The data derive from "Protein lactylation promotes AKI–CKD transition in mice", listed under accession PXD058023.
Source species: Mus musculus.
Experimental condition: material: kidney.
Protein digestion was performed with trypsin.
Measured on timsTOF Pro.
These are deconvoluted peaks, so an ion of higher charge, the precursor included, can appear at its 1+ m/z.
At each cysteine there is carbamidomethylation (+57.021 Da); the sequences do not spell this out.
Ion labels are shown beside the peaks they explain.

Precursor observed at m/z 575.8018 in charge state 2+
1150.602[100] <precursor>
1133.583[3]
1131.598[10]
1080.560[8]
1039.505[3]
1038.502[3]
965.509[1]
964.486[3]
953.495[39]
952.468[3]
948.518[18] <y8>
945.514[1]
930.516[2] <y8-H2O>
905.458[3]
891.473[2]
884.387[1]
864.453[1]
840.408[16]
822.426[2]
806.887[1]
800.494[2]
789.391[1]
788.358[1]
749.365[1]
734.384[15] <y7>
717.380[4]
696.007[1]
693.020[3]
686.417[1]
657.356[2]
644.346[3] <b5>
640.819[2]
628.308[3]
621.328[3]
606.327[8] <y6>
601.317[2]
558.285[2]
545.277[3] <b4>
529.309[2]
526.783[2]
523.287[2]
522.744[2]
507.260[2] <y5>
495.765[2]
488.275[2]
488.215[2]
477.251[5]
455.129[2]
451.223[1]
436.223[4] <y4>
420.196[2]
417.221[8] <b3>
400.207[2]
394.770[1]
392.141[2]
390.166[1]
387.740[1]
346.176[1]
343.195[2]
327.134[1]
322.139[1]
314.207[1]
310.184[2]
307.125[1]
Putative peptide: AMK(+86.04)QVAGTMK
Conf.: 90%
Molecular formula: C48H87N13O15S2; Precursor error: +0.4 ppm; Share of listed intensity explained: 49%; Bond coverage: 5 of 9; From protein: ATP synthase F(1) complex subunit alpha, mitochondrial (Atp5f1a, Q03265); Location: 425-434; Taxon: Mus musculus